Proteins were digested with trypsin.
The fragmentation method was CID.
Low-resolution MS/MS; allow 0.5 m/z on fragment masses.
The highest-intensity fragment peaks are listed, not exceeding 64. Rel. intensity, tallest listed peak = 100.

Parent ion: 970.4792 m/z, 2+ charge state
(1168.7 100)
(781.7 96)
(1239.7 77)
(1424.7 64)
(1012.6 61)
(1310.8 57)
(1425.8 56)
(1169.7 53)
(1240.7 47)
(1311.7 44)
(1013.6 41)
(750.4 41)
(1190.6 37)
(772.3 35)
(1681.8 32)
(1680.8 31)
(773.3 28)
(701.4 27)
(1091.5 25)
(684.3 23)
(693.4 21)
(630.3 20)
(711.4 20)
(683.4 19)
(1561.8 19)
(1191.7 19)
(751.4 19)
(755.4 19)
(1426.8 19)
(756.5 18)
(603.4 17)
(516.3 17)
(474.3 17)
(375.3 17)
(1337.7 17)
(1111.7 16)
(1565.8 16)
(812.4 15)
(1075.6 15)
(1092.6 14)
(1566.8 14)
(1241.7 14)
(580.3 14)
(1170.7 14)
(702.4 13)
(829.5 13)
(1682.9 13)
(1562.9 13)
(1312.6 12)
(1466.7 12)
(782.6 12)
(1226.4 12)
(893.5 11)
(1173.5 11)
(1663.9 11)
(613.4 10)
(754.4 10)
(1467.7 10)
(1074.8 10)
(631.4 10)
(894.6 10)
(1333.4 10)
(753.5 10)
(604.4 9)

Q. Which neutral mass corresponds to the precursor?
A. The m/z less the proton mass (1.00728), all multiplied by 2, is 1938.944 Da.

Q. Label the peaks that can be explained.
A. 375.3 is y3, 474.3 is y4, 603.4 is y5, 750.4 is y6, 1012.6 is y8, 1111.7 is y9, 1168.7 is y10, 1239.7 is y11, 1310.8 is y12, 1424.7 is y13, 1561.8 is y14, 781.7 is y14(2+), 516.3 is b4, 630.3 is b5, 701.4 is b6, 772.3 is b7, 829.5 is b8, 1091.5 is b10, 1190.6 is b11, 1337.7 is b12, 1466.7 is b13, 1565.8 is b14, 1680.8 is b15, 613.4 is b5-17, 683.4 is b6-18, 684.3 is b6-17, 754.4 is b7-18, 755.4 is b7-17, 812.4 is b8-17, 1173.5 is b11-17, 631.4 is b5 M+1, 702.4 is b6 M+1, 751.4 is y6 M+1, 1013.6 is y8 M+1, 1092.6 is b10 M+1, 1169.7 is y10 M+1, 1191.7 is b11 M+1, 1240.7 is y11 M+1, 1311.7 is y12 M+1, 1425.8 is y13 M+1, 1467.7 is b13 M+1, 1562.9 is y14 M+1, 1566.8 is b14 M+1, 1681.8 is b15 M+1

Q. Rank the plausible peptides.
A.
- NTYHNAAGVYVFEVDLK	secure, 99%

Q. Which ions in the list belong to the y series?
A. y3, y4, y5, y6, y8, y9, y10, y11, y12, y13 and y14.

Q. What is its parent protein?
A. Large ribosomal subunit protein uL23 (rplW, Q6MJ16, Bdellovibrio bacteriovorus), residues 14 to 30.

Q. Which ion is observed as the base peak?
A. You are looking at y10 at m/z 1168.7, which corresponds to the last 10 residues (GVYVFEVDLK), charge 1+.

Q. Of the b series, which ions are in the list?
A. b4, b5, b6, b7, b8, b10, b11, b12, b13, b14 and b15.